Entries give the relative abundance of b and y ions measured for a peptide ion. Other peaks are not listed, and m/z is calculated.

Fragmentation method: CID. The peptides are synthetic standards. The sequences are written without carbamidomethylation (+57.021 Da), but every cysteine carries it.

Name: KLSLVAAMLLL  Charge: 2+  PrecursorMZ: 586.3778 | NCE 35
342.226 | 999 <b(7) 2+>;
520.830 | 803 <b(10) 2+>;
464.288 | 287 <b(9) 2+>;
245.186 | 184 <y(2)>;
927.570 | 177 <b(9)>;
541.371 | 176 <b(5)>;
1040.654 | 145 <b(10)>;
358.270 | 135 <y(3)>;
489.311 | 80 <y(4)>;
560.348 | 74 <y(5)>;
814.486 | 61 <b(8)>;
442.302 | 59 <b(4)>;
683.445 | 31 <b(7)>;
612.408 | 29 <b(6)>;
242.186 | 26 <b(2)>;
730.453 | 25 <y(7)>;
631.385 | 20 <y(6)>;
329.218 | 19 <b(3)>;
930.569 | 18 <y(9)>;
271.189 | 16 <b(5) 2+>;
407.746 | 14 <b(8) 2+>;
306.708 | 5 <b(6) 2+>;
843.537 | 2 <y(8)>

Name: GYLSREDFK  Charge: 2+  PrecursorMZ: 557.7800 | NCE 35
821.379 | 999 <b(7)>;
294.181 | 490 <y(2)>;
968.447 | 77 <b(8)>;
781.384 | 45 <y(6)>;
447.738 | 27 <y(7) 2+>;
706.352 | 26 <b(6)>;
894.468 | 24 <y(7)>;
409.208 | 18 <y(3)>;
221.092 | 17 <b(2)>;
577.309 | 9 <b(5)>;
529.269 | 7 <y(8) 2+>;
538.251 | 6 <y(4)>;
334.176 | 5 <b(3)>;
694.352 | 5 <y(5)>;
391.196 | 5 <y(6) 2+>;
289.158 | 4 <b(5) 2+>;
421.208 | 2 <b(4)>;
484.727 | 1 <b(8) 2+>;
347.680 | 1 <y(5) 2+>

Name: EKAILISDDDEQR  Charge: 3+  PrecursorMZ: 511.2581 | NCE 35
432.670 | 999 <y(7) 2+>;
493.264 | 323 <b(9) 2+>;
489.212 | 309 <y(8) 2+>;
864.333 | 307 <y(7)>;
668.434 | 214 <b(6)>;
662.274 | 176 <y(5)>;
777.301 | 173 <y(6)>;
547.247 | 157 <y(4)>;
555.350 | 150 <b(5)>;
389.154 | 117 <y(6) 2+>;
545.754 | 103 <y(9) 2+>;
303.178 | 79 <y(2)>;
334.721 | 72 <b(6) 2+>;
435.750 | 56 <b(8) 2+>;
550.777 | 54 <b(10) 2+>;
378.237 | 54 <b(7) 2+>;
442.266 | 50 <b(4)>;
679.328 | 48 <b(12) 2+>;
175.119 | 48 <y(1)>;
755.466 | 44 <b(7)>;
615.298 | 40 <b(11) 2+>;
602.296 | 35 <y(10) 2+>;
331.641 | 34 <y(5) 2+>;
701.862 | 32 <y(12) 2+>;
637.815 | 29 <y(11) 2+>;
274.127 | 22 <y(4) 2+>;
258.145 | 17 <b(2)>;
870.493 | 17 <b(8)>;
278.179 | 14 <b(5) 2+>;
216.614 | 11 <y(3) 2+>;
329.182 | 11 <b(3)>;
985.520 | 5 <b(9)>;
977.417 | 3 <y(8)>;
152.092 | 2 <y(2) 2+>;
165.095 | 1 <b(3) 2+>;
1100.547 | 1 <b(10)>;
1229.590 | 1 <b(11)>;
1090.501 | 1 <y(9)>

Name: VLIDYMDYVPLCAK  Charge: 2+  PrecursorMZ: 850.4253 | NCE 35
588.317 | 999 <y(5)>;
1112.533 | 524 <b(9)>;
965.476 | 188 <y(8)>;
687.386 | 180 <y(6)>;
1096.517 | 180 <y(9)>;
1013.465 | 130 <b(8)>;
1374.607 | 93 <y(11)>;
735.375 | 67 <b(6)>;
744.349 | 65 <y(12) 2+>;
1259.580 | 63 <y(10)>;
378.181 | 53 <y(3)>;
491.265 | 44 <y(4)>;
604.334 | 44 <b(5)>;
1487.691 | 30 <y(12)>;
1322.670 | 24 <b(11)>;
441.271 | 19 <b(4)>;
1482.701 | 19 <b(12)>;
1553.738 | 13 <b(13)>;
326.244 | 9 <b(3)>;
800.891 | 8 <y(13) 2+>;
630.294 | 5 <y(10) 2+>;
1209.586 | 4 <b(10)>;
850.401 | 1 <b(7)>;
850.449 | 1 <y(7)>;
548.762 | 1 <y(9) 2+>;
1600.775 | 1 <y(13)>

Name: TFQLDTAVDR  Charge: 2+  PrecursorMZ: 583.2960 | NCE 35
917.469 | 999 <y(8)>;
789.410 | 931 <y(7)>;
459.238 | 784 <y(8) 2+>;
676.326 | 727 <y(6)>;
561.299 | 317 <y(5)>;
460.251 | 295 <y(4)>;
377.182 | 290 <b(3)>;
249.123 | 284 <b(2)>;
490.266 | 259 <b(4)>;
389.214 | 226 <y(3)>;
290.146 | 196 <y(2)>;
605.293 | 150 <b(5)>;
876.446 | 99 <b(8)>;
706.341 | 92 <b(6)>;
532.772 | 87 <y(9) 2+>;
777.378 | 87 <b(7)>;
991.473 | 34 <b(9)>;
175.119 | 31 <y(1)>;
1064.537 | 4 <y(9)>;
395.209 | 2 <y(7) 2+>;
281.153 | 1 <y(5) 2+>